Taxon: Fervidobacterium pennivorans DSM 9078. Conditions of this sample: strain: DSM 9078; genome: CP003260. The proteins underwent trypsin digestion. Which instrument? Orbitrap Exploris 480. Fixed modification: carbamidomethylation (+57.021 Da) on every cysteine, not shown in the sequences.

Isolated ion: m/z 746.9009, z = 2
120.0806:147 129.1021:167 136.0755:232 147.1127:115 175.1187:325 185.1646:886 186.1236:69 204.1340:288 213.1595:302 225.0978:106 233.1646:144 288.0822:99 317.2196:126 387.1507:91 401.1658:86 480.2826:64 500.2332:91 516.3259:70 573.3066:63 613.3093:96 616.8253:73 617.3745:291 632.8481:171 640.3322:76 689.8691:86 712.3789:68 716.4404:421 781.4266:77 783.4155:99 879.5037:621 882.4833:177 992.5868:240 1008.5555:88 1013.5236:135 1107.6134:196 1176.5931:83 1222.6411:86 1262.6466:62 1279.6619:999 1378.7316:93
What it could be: {"FISHQVAVMYLGK": "firm, 99%"}
Mods: none | Molecular formula: C70H109N17O17S | Theoretical neutral mass: 1491.7908 Da | Bond coverage: 11 of 12 | Source protein: Oligopeptide/dipeptide ABC transporter, ATP-binding protein (Ferpe_1836, H9UEE4) | Protein positions: 225-237 | Neutral mass: 1491.787 Da | Order taken from the database: F1-I2
Assigned peaks:
120.0806 147 Imm-F
129.1021 167 y1-H2O
136.0755 232 Imm-Y
147.1127 115 y1
175.1187 325 unknown
185.1646 886 unknown
186.1236 69 y2-H2O
204.1340 288 y2
213.1595 302 unknown
225.0978 106 unknown
233.1646 144 a2
288.0822 99 unknown
317.2196 126 y3
387.1507 91 unknown
401.1658 86 unknown
480.2826 64 y4
500.2332 91 unknown
516.3259 70 unknown
573.3066 63 y10^2
613.3093 96 b5
616.8253 73 y11^2
617.3745 291 unknown
632.8481 171 unknown
640.3322 76 unknown
689.8691 86 unknown
712.3789 68 b6
716.4404 421 unknown
781.4266 77 y7
783.4155 99 b7
879.5037 621 unknown
882.4833 177 b8
992.5868 240 unknown
1008.5555 88 y9
1013.5236 135 b9
1107.6134 196 unknown
1176.5931 83 b10
1222.6411 86 unknown
1262.6466 62 unknown
1279.6619 999 unknown
1378.7316 93 unknown